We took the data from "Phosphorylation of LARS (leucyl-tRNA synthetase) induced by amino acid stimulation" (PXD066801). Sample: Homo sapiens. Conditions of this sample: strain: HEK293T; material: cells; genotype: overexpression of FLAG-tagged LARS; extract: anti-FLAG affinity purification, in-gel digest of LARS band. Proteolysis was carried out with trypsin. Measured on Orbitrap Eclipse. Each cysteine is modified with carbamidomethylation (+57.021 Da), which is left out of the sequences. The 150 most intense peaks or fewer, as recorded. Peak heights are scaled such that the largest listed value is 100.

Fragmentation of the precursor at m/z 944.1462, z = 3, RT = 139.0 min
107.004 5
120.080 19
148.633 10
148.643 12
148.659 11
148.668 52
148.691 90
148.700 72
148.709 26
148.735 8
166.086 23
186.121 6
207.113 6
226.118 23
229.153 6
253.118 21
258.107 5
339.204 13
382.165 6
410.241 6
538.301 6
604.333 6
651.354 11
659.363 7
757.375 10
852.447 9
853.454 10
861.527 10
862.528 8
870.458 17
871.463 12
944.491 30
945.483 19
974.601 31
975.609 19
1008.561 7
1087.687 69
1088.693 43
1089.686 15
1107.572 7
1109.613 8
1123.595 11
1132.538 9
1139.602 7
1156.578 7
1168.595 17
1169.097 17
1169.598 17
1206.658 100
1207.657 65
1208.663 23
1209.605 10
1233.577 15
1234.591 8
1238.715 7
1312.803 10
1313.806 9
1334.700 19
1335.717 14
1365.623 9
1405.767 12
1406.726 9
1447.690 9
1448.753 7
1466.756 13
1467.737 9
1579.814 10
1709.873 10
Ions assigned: 166.086 y1, 253.118 y2, 120.080 immonium F, 1168.595 b21^2, 1169.598 b21^2 iso2, 870.458 b8, 1169.097 b21^2 iso1, 871.463 b8 iso1, 1123.595 b11, 757.375 b7, 852.447 b8-18, 1447.690 y12, 382.165 y3
Putative IDs:
1) EEGKAEIIPGVLFIDEVHMLDIESF | probable, 90%
PTMs: none
Mass error: +0.7 ppm
Intensity explained: 15%
Backbone bonds with an ion: 8 of 24
Source protein: RuvB-like 2 (RUVBL2, Q9Y230)
Organism: Homo sapiens
Neutral mass: 2829.417 Da
Peptide ends: one end was not made by the enzyme
Residues the ladder does not order: E1-I7, P9-V11, L12-F13, I14-D21